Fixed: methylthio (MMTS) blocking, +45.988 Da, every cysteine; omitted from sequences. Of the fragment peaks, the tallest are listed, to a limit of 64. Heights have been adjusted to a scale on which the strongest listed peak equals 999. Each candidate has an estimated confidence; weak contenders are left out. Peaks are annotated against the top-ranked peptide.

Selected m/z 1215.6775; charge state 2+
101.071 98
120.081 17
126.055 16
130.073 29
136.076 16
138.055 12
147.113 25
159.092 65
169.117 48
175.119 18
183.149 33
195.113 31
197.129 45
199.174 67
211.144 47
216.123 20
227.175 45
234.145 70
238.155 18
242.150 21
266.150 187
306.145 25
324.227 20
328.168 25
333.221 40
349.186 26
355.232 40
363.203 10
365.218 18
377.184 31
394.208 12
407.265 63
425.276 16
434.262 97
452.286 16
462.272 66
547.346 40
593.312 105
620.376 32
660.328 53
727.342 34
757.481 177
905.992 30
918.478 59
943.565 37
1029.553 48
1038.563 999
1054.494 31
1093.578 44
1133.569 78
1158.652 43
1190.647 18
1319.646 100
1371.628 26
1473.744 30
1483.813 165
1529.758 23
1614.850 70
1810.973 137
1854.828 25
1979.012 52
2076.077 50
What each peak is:
147.113: y1+
234.145: y2+
434.262: y4+
547.346: y5+
757.481: y7+
943.565: y8+
1158.652: y10+
1483.813: y13+
1614.850: y14+
1810.973: y16+
905.992: y16++
1038.563: y19++
227.175: b2+
355.232: b3+
452.286: b4+
620.376: b6+
1029.553: y19-H2O++
1093.578: y20-H2O++
183.149: internal PL-CO
195.113: internal PP
197.129: internal PV
211.144: internal PL
242.150: internal LQ
266.150: internal PPA
324.227: internal PLL
328.168: internal PVM
363.203: internal PPAP
365.218: internal PAPV
394.208: internal QPPA
425.276: internal PLLT
462.272: internal PPAPV
593.312: internal PPAPVM
727.342: internal PLDTNW
101.071: imm(Q)
159.092: imm(W)
Hits:
1. LLQPPAPVMPLDTNWPLLTVSK: 99%
Theoretical neutral mass: 2429.3392 Da; Bonds covered: 13 of 21; Residues whose order the peaks leave open: P5-A6, P7-V8, P10-D12, T13-N14, P16-L17, T19-V20

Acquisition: The origin of the sample is Gallus gallus. Recorded for this sample: strain: specific-pathogen-free White Leghorn; material: spleen; time: 4 days post-infection. The peptides come from proteins digested with trypsin. Run on Q Exactive.